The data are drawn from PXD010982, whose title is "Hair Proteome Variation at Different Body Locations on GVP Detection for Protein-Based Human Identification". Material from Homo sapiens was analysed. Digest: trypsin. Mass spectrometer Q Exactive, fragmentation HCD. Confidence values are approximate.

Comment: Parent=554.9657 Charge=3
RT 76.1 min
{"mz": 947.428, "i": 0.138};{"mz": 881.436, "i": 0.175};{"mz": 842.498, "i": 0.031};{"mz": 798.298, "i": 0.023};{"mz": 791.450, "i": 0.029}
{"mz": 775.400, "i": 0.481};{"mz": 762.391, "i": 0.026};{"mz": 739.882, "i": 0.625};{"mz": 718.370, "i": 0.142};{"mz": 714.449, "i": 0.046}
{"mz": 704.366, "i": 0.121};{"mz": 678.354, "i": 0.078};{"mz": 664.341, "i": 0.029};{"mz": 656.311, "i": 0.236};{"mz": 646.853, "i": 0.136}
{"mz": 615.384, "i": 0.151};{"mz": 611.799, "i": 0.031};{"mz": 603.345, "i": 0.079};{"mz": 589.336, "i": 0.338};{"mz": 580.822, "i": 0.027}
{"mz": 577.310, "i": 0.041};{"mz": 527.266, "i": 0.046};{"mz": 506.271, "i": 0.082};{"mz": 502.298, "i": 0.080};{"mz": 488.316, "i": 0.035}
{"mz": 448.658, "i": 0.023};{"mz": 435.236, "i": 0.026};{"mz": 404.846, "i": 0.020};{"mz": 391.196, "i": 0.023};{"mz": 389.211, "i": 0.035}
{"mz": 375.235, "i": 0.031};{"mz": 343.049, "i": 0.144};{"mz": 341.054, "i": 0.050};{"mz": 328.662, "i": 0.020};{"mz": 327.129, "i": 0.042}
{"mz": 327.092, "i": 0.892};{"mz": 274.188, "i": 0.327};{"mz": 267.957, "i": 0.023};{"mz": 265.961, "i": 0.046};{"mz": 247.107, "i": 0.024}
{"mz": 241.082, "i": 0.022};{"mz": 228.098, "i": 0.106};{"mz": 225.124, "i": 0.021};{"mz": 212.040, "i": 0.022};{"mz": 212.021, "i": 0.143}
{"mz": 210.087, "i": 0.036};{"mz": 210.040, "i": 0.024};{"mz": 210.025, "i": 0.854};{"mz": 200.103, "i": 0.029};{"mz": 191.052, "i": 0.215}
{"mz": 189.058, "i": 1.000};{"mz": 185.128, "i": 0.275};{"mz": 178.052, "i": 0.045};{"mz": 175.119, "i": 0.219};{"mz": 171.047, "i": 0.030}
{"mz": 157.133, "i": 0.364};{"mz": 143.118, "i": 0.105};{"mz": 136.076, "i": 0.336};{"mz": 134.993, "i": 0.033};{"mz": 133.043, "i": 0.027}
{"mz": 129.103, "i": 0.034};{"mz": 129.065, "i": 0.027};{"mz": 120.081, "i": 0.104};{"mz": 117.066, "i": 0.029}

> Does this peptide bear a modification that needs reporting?
None.

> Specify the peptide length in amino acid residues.
Number of residues: 14.

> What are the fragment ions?
175.119 is y1+ +R; 391.196 is y3+ +SE; 589.336 is y9++; 646.853 is y10++ +D; 704.366 is y11++ +D; 739.882 is y12++ +A; 775.400 is y13++ +A; 185.128 is b2+ +LA; 580.822 is y9-NH3++; 157.133 is a2+; 120.081 is Imm-F

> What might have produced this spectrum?
LAADDFRIKLESER - 99%

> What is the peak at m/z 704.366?
The ion y11++ gives the peak at m/z 704.366; it corresponds to the last 11 residues (DDFRIKLESER), charge 2+.